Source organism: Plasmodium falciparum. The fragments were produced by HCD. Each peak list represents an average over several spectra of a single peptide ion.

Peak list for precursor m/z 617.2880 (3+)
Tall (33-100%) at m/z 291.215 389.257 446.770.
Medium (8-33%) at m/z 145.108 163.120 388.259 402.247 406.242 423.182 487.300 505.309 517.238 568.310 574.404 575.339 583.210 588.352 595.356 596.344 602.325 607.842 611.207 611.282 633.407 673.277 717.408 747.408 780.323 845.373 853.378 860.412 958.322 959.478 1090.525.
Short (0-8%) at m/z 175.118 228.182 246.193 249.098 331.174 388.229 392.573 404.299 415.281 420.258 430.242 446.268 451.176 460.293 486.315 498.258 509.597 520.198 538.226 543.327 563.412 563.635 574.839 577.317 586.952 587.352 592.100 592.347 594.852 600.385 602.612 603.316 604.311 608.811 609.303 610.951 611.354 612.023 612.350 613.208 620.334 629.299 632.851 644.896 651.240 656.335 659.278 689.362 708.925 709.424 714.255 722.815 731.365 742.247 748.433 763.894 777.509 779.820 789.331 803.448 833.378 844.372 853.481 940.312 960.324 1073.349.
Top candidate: [iTRAQ4plex]-C[Pyro-carbamidomethyl]YC[Carbamidomethyl]MTDDK[iTRAQ4plex]VDK[iTRAQ4plex]
Reliability: 0.99
PTMs: an iTRAQ 4-plex tag on the N-terminus, cyclised carbamidomethylation on C1, carbamidomethylation on C3, an iTRAQ 4-plex tag on K8 and an iTRAQ 4-plex tag on K11
Theoretical neutral mass: 1848.8422 Da
Residues the ladder does not order: C1-Y2, T5-D6
Labelled peaks: 145.108 = intact tag | 291.215 = y1 | 388.229 = y2-18 | 389.257 = y4^2 | 406.242 = y2 | 423.182 = a2 | 446.770 = y5^2 | 451.176 = b2 | 487.300 = y3-18 | 505.309 = y3 | 583.210 = a3 | 602.325 = int(DDK[iTRAQ4plex]V) | 604.311 = int(TDDK[iTRAQ4plex]) | 611.207 = b3 | 611.282 = parent-18^3 | 673.277 = b8^2 | 714.255 = a4 | 722.815 = b9^2 | 742.247 = b4 | 777.509 = y4 | 780.323 = b10^2 | 940.312 = b6-18 | 958.322 = b6 | 1073.349 = b7